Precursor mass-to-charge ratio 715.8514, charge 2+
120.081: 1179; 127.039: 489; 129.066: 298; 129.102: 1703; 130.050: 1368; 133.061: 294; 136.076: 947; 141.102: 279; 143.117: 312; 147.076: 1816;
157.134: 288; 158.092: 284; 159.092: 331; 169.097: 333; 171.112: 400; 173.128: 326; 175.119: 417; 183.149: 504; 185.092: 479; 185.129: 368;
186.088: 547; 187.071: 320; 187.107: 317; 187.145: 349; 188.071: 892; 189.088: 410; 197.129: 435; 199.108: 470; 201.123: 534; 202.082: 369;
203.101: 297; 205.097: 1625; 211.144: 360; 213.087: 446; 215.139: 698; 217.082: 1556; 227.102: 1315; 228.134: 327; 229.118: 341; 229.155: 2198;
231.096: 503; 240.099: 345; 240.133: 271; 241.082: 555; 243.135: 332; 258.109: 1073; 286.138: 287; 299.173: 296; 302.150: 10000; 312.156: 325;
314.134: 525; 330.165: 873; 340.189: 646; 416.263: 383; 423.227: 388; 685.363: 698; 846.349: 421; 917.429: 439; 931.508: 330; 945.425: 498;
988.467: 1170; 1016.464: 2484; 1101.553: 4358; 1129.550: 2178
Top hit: SELLNASPEITEQ (low)
Measured neutral mass: 1429.688 Da
Annotated peaks: 129.066 y1-H2O | 130.050 y1-NH3 | 147.076 y1 | 189.088 a2 | 217.082 b2 | 258.109 y2-H2O | 299.173 internal LNA | 312.156 b3-H2O | 314.134 internal SPE | 330.165 b3 | 340.189 internal PEI

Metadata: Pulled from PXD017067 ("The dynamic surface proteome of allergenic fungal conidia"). Sample details: organism: Alternaria alternata; material: resting conidia. The digestion used trypsin. Spectra from Q Exactive.